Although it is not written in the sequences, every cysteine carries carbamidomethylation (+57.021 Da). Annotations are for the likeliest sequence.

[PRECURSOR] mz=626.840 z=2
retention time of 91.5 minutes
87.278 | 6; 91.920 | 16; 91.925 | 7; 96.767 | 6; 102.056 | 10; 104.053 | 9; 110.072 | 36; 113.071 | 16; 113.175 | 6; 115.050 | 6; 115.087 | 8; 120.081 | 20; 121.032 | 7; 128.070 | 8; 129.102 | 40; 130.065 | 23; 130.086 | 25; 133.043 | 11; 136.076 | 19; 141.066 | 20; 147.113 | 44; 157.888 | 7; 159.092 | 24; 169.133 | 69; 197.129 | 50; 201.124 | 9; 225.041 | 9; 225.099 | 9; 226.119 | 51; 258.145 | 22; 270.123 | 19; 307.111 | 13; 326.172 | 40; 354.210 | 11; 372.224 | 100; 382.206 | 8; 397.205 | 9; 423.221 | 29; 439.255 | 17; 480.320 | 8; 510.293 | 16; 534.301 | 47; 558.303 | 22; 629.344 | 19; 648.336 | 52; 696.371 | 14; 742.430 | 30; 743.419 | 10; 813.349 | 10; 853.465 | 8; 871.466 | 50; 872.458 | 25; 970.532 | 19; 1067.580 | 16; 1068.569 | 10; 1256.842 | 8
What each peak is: 147.113 y1; 372.224 y3; 558.303 y4; 629.344 y5; 742.430 y6; 871.466 y7; 970.532 y8; 1067.580 y9; 534.301 y9^2; 115.050 b2; 382.206 b5; 129.102 y1-H2O; 130.086 y1-NH3; 258.145 y2-NH3; 354.210 y3-H2O; 853.465 y7-H2O; 226.119 int(GAP); 326.172 int(PVE); 397.205 int(APVE); 439.255 int(PVEI); 510.293 int(PVEIA); 696.371 int(PVEIAW); 102.056 immonium E; 159.092 immonium W
What it could be:
1. GGAPVEIAWPQK (confidence 99%)
Chemical formula: C58H89N15O16
Calculated mass: 1251.6612 Da
Backbone bonds with an ion: 9 of 11
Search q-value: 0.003
Residues the ladder does not order: P10-Q11

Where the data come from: Proteins were cut into peptides with trypsin. The fragmentation method was HCD, and the measurements were made on Q Exactive.